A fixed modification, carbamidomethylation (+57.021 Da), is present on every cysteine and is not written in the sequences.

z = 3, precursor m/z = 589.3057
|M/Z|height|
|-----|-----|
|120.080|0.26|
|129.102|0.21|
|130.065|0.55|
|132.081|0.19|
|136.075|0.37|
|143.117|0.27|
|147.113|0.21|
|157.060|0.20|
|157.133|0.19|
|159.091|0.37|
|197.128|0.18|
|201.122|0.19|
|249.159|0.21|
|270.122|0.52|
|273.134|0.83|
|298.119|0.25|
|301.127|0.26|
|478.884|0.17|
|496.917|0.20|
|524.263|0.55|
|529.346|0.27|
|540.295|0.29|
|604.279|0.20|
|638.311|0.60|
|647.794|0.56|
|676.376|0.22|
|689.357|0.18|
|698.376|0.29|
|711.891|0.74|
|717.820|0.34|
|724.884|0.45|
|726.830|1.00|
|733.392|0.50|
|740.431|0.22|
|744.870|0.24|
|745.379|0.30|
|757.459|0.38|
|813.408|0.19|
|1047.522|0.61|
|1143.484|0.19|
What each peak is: y4 (529.346) | y6 (757.459) | y13^2 (733.392) | b2 (301.127) | y6-NH3 (740.431) | y12-NH3^2 (689.357) | y13-NH3^2 (724.884) | a2 (273.134) | imm. W (159.091)
Top candidate: NWASGHDLQGK[Carbamyl]LQLR, long shot

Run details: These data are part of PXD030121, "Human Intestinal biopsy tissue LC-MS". organism=Homo sapiens. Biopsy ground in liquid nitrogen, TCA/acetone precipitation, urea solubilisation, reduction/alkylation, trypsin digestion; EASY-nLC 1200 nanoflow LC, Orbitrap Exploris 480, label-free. The proteins underwent trypsin digestion. Data were collected with HCD fragmentation on Orbitrap Exploris 480.